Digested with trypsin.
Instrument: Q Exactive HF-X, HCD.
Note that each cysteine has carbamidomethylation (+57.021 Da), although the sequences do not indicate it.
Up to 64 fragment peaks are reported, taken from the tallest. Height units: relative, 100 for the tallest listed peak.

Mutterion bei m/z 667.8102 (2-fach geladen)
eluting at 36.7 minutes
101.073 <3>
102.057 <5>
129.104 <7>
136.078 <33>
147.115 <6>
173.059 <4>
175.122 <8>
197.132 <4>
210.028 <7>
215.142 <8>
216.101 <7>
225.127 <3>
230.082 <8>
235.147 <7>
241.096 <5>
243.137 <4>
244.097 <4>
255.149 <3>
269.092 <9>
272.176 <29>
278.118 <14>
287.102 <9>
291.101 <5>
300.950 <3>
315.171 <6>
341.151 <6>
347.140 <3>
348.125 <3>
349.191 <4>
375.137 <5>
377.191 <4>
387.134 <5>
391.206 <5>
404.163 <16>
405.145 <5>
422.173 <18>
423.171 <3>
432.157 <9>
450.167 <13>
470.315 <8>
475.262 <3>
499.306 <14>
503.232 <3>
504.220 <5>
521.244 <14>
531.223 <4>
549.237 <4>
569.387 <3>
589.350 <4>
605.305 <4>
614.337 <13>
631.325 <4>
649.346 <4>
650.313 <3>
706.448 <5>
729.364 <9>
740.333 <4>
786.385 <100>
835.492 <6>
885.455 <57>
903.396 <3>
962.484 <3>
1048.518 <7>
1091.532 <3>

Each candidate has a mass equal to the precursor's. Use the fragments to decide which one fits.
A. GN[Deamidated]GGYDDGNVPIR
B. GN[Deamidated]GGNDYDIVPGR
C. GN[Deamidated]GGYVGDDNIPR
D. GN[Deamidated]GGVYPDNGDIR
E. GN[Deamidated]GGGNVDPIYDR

C. The matched b and y ions number 6 for A, 4 for B, 12 for C, 6 for D and 4 for E.

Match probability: 0.98
Peak labels:
786.385,y7
885.455,y8
136.078,Imm-Y
272.176,y2
422.173,a5
278.118,int(GGY)
499.306,y4
521.244,a6
450.167,b5
614.337,y5
287.102,b4
432.157,b5-H2O
269.092,b4-H2O
729.364,y6
175.122,y1
230.082,b3
1048.518,y9
173.059,b2
531.223,b6-H2O
549.237,b6
255.149,y2-NH3